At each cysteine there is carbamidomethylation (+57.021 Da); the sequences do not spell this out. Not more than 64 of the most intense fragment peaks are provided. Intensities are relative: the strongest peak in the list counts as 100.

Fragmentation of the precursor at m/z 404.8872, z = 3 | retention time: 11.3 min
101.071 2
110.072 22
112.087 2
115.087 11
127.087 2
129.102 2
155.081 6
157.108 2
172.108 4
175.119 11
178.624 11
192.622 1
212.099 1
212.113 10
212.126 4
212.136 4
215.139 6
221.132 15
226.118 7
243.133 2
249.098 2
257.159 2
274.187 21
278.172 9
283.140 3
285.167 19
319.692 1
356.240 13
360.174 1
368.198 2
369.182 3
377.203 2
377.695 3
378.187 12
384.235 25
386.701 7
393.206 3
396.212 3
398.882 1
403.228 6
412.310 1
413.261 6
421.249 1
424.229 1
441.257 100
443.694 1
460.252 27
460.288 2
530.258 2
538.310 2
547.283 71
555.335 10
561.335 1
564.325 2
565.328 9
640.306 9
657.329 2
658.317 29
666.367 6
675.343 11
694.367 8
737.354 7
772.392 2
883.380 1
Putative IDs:
#1 RQVGPQSGEVR [high, 99%]
Modifications: none | Chemical formula: C49H85N19O17 | Bond coverage: 9 of 10 | Protein match: Methyl-CpG-binding domain protein 1 (MBD1, Q9UIS9) | Species: Homo sapiens
Marked peaks: 101.071 [Q immonium]; 112.087 [R-NH3 immonium]; 127.087 [internal GP-CO]; 155.081 [internal GP]; 157.108 [y1-H2O]; 175.119 [y1]; 192.622 [b3^2+]; 212.126 [b4-H2O^2+]; 221.132 [b4^2+]; 226.118 [internal PQ]; 257.159 [y2-NH3]; 274.187 [y2]; 283.140 [internal GPQ]; 285.167 [b2]; 356.240 [a3]; 368.198 [b7-H2O^2+]; 377.203 [b7^2+]; 377.695 [y7-H2O^2+]; 378.187 [y7-NH3^2+]; 384.235 [b3]; 386.701 [y7^2+]; 398.882 [p-H2O^3+]; 403.228 [y3]; 413.261 [a4]; 424.229 [b4-NH3]; 441.257 [b4]; 460.252 [y4]; 530.258 [y5-NH3]; 538.310 [b5]; 547.283 [y5]; 657.329 [y6-H2O]; 658.317 [y6-NH3]; 666.367 [b6]; 675.343 [y6]; 772.392 [y7]

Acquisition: The biological material was derived from Homo sapiens. Protease for the digest: trypsin. Fragmented by HCD.